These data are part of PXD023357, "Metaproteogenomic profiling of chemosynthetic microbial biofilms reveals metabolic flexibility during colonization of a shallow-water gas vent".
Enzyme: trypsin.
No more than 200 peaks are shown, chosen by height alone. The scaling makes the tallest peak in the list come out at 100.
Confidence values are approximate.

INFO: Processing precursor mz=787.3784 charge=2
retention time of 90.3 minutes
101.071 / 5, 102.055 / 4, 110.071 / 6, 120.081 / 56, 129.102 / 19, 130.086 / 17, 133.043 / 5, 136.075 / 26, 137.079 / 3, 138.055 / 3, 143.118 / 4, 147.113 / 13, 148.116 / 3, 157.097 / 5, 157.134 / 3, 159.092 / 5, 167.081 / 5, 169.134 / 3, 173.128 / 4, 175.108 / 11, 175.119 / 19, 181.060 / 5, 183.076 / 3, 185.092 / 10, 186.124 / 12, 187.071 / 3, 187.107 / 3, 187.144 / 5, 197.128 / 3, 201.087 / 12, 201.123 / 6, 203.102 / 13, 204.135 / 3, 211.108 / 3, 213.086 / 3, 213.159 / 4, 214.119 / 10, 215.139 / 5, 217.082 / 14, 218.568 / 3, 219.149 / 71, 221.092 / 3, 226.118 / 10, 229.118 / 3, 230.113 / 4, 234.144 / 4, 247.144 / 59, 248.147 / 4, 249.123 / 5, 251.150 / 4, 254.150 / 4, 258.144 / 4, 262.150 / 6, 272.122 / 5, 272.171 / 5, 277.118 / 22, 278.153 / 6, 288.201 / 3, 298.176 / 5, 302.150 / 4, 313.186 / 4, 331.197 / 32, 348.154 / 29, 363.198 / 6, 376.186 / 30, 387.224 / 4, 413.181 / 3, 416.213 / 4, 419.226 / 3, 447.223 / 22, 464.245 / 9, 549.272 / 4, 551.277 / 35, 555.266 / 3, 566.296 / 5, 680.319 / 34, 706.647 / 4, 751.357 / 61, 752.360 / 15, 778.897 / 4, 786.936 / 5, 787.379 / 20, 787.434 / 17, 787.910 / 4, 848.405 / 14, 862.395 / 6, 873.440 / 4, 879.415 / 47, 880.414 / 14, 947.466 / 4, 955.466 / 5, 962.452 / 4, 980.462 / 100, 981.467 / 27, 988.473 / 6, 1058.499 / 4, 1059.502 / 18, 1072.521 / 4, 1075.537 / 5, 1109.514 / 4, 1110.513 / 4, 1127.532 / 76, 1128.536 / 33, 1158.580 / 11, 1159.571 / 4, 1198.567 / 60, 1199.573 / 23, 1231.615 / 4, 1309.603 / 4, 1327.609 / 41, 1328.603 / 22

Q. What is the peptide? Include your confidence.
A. VFEAFTQADTTTSR
Assignment confidence: 99%

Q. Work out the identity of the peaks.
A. imm Q (101.071); imm E (102.055); imm F (120.081); internal-TT-CO (175.108); y1 (175.119); internal-EA-H2O (183.076); internal-TT-H2O (185.092); internal-AD (187.071); internal-EA (201.087); internal-TT (203.102); internal-DT (217.082); a2 (219.149); internal-TQ (230.113); b2 (247.144); b2 13C (248.147); internal-FT (249.123); y2 (262.150); internal-FE (277.118); internal-FEA (348.154); y3 (363.198); b3 (376.186); a4 (419.226); b4 (447.223); y4 (464.245); y10-H2O++ (555.266); y6 (680.319); y7 (751.357); y7 13C (752.360); precursor++ (787.379); y8-NH3 (862.395); y8 (879.415); y8 13C (880.414); y9-H2O (962.452); y9 (980.462); y9 13C (981.467); y10-H2O (1109.514); y10-H2O 13C (1110.513); y10 (1127.532); y10 13C (1128.536); y11 (1198.567); y11 13C (1199.573); y12-H2O (1309.603); y12 (1327.609); y12 13C (1328.603)

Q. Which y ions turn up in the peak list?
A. y1, y2, y3, y4, y6, y7, y8, y9, y10, y11 and y12.

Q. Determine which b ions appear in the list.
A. b2, b3 and b4.

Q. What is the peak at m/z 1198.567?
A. You are looking at y11 at m/z 1198.567, which corresponds to the last 11 residues (AFTQADTTTSR), charge 1+.

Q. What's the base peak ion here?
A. Peak at m/z 980.462, assigned y9: the last 9 residues (TQADTTTSR), charge 1+.